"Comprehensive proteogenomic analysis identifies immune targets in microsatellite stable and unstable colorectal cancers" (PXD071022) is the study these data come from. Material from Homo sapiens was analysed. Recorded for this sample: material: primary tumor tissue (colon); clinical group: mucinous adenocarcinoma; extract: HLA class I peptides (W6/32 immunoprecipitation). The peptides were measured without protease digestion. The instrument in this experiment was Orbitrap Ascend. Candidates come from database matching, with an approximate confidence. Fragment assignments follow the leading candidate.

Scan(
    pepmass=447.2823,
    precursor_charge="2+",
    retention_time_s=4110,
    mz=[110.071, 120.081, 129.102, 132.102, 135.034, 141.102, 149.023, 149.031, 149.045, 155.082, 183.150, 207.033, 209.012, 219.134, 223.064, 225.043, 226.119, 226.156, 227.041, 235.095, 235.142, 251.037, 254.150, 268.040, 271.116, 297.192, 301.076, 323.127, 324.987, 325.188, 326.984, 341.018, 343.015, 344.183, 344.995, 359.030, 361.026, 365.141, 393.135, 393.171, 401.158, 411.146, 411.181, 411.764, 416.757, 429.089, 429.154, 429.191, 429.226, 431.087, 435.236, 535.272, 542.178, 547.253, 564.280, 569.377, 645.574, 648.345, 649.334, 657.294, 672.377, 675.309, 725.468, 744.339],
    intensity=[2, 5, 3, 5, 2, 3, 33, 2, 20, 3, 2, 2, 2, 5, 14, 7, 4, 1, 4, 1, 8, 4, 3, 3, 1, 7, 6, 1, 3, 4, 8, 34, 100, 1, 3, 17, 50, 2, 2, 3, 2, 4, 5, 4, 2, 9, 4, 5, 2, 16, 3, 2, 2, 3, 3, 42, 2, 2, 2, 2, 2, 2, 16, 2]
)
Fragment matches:
y1 132.102
a2 141.102
b3 226.119
a4 297.192
b4 325.188
y8++ 411.764
y5 569.377
y7 725.468
Possible peptides:
1. APGVPLRAL: 99%
Precursor error: +0.7 ppm
Intensity explained: 17%
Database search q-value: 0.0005
Observed mass: 892.550 Da